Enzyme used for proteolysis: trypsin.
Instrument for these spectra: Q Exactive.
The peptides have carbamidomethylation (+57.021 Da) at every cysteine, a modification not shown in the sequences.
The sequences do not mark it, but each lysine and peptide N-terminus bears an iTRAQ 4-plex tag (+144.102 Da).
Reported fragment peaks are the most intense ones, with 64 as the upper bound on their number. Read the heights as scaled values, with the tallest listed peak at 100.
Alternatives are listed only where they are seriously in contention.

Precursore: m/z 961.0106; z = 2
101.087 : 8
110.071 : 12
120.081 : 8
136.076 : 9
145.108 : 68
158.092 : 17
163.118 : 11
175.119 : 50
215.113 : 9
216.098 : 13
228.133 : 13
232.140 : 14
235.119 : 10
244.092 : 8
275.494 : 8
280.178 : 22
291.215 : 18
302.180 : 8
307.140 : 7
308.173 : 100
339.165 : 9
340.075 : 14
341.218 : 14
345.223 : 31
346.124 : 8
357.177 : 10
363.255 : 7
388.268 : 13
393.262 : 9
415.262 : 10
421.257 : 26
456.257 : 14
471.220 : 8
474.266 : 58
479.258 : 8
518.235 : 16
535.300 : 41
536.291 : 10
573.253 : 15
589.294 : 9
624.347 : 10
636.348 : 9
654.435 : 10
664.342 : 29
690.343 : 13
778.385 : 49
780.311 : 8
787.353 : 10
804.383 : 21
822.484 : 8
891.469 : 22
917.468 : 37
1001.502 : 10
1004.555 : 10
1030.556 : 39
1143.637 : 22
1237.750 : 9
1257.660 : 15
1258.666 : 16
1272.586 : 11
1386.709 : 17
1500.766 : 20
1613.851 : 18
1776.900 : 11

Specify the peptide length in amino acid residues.
The peptide is 15 residues long.

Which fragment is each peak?
175.119 -> y1; 232.140 -> y2; 345.223 -> y3; 474.266 -> y4; 589.294 -> y5; 690.343 -> y6; 804.383 -> y7; 917.468 -> y8; 1030.556 -> y9; 1143.637 -> y10; 1500.766 -> y13; 1613.851 -> y14; 308.173 -> b1; 421.257 -> b2; 535.300 -> b3; 664.342 -> b4; 778.385 -> b5; 891.469 -> b6; 1004.555 -> b7; 158.092 -> y1-NH3; 215.113 -> y2-NH3; 456.257 -> y4-H2O; 787.353 -> y7-NH3; 280.178 -> a1; 393.262 -> a2; 636.348 -> a4; 216.098 -> internal-NT; 228.133 -> internal-IN; 244.092 -> internal-NE; 339.165 -> internal-INE-H2O; 341.218 -> internal-NLI; 346.124 -> internal-TDE; 357.177 -> internal-INE; 471.220 -> internal-INEN; 136.076 -> imm(Y); 145.108 -> intact tag

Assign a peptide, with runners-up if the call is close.
YINENLIINTDELGR (0.99)

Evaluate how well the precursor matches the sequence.
Theoretical m/z = 961.0110, thus error = -0.4 ppm.

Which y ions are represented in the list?
y1, y2, y3, y4, y5, y6, y7, y8, y9, y10, y13 and y14.

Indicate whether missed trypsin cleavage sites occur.
No missed cleavages.